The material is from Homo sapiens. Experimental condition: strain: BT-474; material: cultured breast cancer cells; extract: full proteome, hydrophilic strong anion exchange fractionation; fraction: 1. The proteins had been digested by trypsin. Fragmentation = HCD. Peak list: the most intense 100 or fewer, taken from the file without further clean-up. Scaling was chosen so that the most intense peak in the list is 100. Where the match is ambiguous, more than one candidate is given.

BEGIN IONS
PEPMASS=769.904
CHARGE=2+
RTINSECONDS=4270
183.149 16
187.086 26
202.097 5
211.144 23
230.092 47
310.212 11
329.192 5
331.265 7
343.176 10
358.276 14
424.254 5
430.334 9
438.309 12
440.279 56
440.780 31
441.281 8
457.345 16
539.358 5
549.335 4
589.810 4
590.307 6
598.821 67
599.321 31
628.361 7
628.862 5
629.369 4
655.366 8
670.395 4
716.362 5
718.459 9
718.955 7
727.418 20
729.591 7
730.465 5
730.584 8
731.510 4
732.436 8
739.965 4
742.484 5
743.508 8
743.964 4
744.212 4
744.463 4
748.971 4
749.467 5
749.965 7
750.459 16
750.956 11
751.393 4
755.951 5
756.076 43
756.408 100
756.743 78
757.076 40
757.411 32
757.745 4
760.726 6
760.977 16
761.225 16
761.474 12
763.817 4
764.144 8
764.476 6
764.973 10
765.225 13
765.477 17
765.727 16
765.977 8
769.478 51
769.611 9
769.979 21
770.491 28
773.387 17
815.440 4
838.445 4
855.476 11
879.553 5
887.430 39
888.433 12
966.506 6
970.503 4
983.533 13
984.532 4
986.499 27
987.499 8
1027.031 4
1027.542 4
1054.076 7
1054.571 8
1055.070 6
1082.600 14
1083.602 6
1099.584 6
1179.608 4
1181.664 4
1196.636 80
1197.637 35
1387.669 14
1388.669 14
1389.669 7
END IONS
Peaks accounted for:
y3	329.19
y7	716.36
y8	773.39
y9	887.43
y10	986.50
y11	1099.58
y12	1196.64
y12++	598.82
y13++	655.37
b1	230.09
b2	343.18
y12-NH3	1179.61
y12-H2O++	589.81
y12-NH3++	590.31
a1	202.10
internal PLV	310.21
internal PLVN	424.25
y12++ isotope	599.32
y9 isotope	888.43
y10 isotope	987.50
y12 isotope	1197.64
Candidate: (carb)-WIPLVNGGTTQGPR
Est. probability: 99%
Other candidates: nothing close
Elemental formula: C68H107N21O20 | Calculated monoisotopic mass: 1537.8001 Da | Bonds covered: 8 of 13 | Protein match: Mitochondrial Rho GTPase 2 (RHOT2, Q8IXI1) | Organism: Homo sapiens